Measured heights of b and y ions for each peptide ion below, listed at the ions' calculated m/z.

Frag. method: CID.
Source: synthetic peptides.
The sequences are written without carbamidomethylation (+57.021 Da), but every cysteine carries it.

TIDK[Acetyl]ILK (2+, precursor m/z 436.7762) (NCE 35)
147.113 3 y1
215.139 19 b2
260.197 3 y2
330.166 2 b3
373.281 1 y3
386.252 1 y6(2+)
500.271 1 b4
543.386 3 y4
613.356 3 b5
658.413 100 y5
726.440 5 b6
771.497 2 y6

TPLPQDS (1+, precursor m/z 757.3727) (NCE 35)
312.192 2 b3
349.135 2 y3
446.188 100 y4
537.303 5 b5
559.272 33 y5
652.330 23 b6
656.325 3 y6

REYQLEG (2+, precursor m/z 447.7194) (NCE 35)
205.082 6 y2
318.166 3 y3
345.682 10 b5(2+)
410.203 100 b6(2+)
577.273 8 b4
690.357 20 b5

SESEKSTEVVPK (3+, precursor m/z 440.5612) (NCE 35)
217.082 21 b2
244.166 7 y2
324.645 1 b6(2+)
336.700 2 y6(2+)
343.234 6 y3
375.169 2 b7(2+)
380.216 3 y7(2+)
489.225 2 b9(2+)
508.785 5 y9(2+)
538.759 1 b10(2+)
552.301 100 y10(2+)
561.251 7 b5
571.345 3 y5
587.285 1 b11(2+)
616.822 4 y11(2+)
878.374 1 b8

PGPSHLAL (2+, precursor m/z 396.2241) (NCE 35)
132.102 5 y1
155.081 5 b2
203.139 12 y2
238.616 5 b5(2+)
295.158 36 b6(2+)
316.223 22 y3
319.187 5 y6(2+)
330.677 100 b7(2+)
339.166 10 b4
453.282 3 y4
476.225 22 b5
589.309 22 b6
637.367 12 y6
660.346 13 b7
694.388 7 y7

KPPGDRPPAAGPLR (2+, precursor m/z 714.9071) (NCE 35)
288.203 3 y2
341.206 3 y7(2+)
442.277 5 y4
467.783 79 y9(2+)
495.256 45 b5
513.314 5 y5
553.807 5 y11(2+)
602.333 34 y12(2+)
627.851 13 b13(2+)
651.357 100 b6
681.404 11 y7
778.457 92 y8
916.500 8 b9
934.558 39 y9
987.537 3 b10
1106.607 5 y11
1203.659 3 y12
1254.695 16 b13

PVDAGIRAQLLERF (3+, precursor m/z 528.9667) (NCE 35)
197.128 3 b2
312.155 3 b3
383.193 1 b4
601.854 8 y10(2+)
637.372 10 y11(2+)
694.886 100 y12(2+)
744.420 17 y13(2+)

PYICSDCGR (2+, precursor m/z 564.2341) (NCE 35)
232.140 1 y2
261.123 51 b2
374.207 18 b3
377.634 4 y6(2+)
392.171 27 y3
434.176 8 y7(2+)
507.198 12 y4
515.708 11 y8(2+)
534.238 15 b4
594.230 30 y5
621.270 3 b5
736.297 20 b6
754.261 80 y6
867.345 100 y7
953.349 1 b8
1030.408 14 y8

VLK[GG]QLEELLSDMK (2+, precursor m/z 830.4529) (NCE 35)
278.153 13 y2
393.180 7 y3
455.298 26 b3
480.212 29 y4
583.356 5 b4
593.296 20 y5
696.440 11 b5
706.380 24 y6
724.377 100 y11(2+)
780.919 16 y12(2+)
835.423 9 y7
954.525 7 b7
964.466 33 y8
1067.609 12 b8
1077.550 36 y9
1180.694 24 b9
1205.608 39 y10
1267.726 6 b10
1382.753 11 b11
1447.746 5 y11
1513.793 4 b12

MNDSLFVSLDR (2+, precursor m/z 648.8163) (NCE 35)
246.091 6 b2
290.146 6 y2
361.118 9 b3
403.230 13 y3
448.150 7 b4
468.761 2 y8(2+)
490.262 87 y4
526.275 11 y9(2+)
561.234 25 b5
583.296 6 y10(2+)
589.330 50 y5
708.302 13 b6
736.399 100 y6
807.371 28 b7
849.483 24 y7
894.403 4 b8
936.515 22 y8
1007.487 3 b9
1051.542 33 y9
1122.514 3 b10
1165.585 9 y10

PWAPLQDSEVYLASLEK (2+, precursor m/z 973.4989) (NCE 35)
284.139 11 b2
355.176 29 b3
389.239 2 y3
452.229 1 b4
476.271 9 y4
547.309 8 y5
565.313 4 b5
660.393 7 y6
693.372 6 b6
796.414 34 y14(2+)
808.399 10 b7
823.456 16 y7
831.933 61 y15(2+)
895.431 1 b8
922.524 8 y8
924.973 3 y16(2+)
1024.473 3 b9
1051.567 4 y9
1123.542 6 b10
1138.599 20 y10
1253.626 22 y11
1286.605 4 b11
1381.685 11 y12
1399.689 2 b12
1470.726 3 b13
1494.769 3 y13
1557.758 1 b14
1591.821 100 y14
1662.859 21 y15